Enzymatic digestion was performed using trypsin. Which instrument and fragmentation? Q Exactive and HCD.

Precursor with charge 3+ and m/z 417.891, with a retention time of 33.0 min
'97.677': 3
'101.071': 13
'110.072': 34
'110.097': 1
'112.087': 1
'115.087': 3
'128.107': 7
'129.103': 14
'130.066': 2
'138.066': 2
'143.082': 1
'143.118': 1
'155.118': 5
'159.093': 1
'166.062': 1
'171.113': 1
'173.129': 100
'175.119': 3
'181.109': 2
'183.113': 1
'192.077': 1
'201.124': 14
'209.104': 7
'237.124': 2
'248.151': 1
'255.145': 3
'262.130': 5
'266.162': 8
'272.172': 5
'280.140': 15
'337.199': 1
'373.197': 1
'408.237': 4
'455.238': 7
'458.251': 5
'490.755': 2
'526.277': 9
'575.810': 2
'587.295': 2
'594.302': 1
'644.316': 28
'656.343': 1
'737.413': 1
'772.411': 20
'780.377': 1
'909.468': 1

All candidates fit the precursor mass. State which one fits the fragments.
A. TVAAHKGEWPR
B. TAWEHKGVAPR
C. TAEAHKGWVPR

A fits best.

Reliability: firm, 99%
Fragment annotation:
- y1, 175.119
- y2, 272.172
- y3, 458.251
- y4, 587.295
- y5, 644.316
- y6, 772.411
- y7, 909.468
- y7²⁺, 455.238
- y9²⁺, 526.277
- y10²⁺, 575.810
- b2, 201.124
- b9²⁺, 490.755
- y2-NH3, 255.145
- b2-H2O, 183.113
- a2, 173.129
- int AA-CO, 115.087
- int AA, 143.082
- int VA-CO, 143.118
- int VA, 171.113
- int AH-CO, 181.109
- int AH, 209.104
- int HK, 266.162
- int AAH, 280.140
- int AHK, 337.199
- int AAHK, 408.237
- immonium H, 110.072
- immonium R-NH3, 112.087
- immonium W, 159.093